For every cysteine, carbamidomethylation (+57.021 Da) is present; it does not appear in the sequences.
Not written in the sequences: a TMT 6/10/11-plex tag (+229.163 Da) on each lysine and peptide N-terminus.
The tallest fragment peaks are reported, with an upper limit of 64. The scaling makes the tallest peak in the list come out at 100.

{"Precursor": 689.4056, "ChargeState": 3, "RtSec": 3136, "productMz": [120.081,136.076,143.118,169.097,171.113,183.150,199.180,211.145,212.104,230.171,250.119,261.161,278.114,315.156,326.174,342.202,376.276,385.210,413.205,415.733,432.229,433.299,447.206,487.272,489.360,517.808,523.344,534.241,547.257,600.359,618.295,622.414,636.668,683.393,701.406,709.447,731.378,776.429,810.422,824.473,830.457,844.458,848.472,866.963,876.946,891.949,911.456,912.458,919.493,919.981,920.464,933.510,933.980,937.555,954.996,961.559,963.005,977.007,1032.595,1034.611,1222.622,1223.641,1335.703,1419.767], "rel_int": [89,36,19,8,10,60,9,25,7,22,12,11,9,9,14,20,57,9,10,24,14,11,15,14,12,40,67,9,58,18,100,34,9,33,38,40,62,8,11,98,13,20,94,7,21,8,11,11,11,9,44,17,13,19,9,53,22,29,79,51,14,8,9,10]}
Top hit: EQLTFLAPLN[+0.9840]SVFK
Posterior probability: 99%
PTMs: deamidation on N10
Molecular formula: C92[13C]8H158N18[15N]2O26
Precursor mass error: +4.1 ppm
Matched intensity: 55%
Cleavages seen: 12 of 13
Protein's organism: Rattus norvegicus
Precursor neutral mass: 2065.195 Da
Fragment matches: 120.08 = imm F, 169.10 = int(AP), 183.15 = int(PL-CO), 211.15 = int(PL), 230.17 = tag ion, 261.16 = int(FL), 326.17 = int(PLN[+0.9840]), 376.28 = y1, 413.21 = int(PLN[+0.9840]S), 487.27 = b2, 517.81 = y7^2+, 523.34 = y2, 600.36 = b3, 622.41 = y3, 701.41 = b4, 709.45 = y4, 824.47 = y5, 830.46 = b5-H2O, 848.47 = b5, 937.56 = y6, 961.56 = b6, 1032.60 = b7, 1034.61 = y7

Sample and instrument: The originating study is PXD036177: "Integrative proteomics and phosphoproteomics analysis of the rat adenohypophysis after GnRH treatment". The origin of the sample is Rattus norvegicus. Experimental condition: material: adenohypophysis; multiplexed conditions: negative control and GnRH (gonadorelin) treated. Enzyme used for proteolysis: trypsin. Instrument = Q Exactive HF; fragmentation = HCD.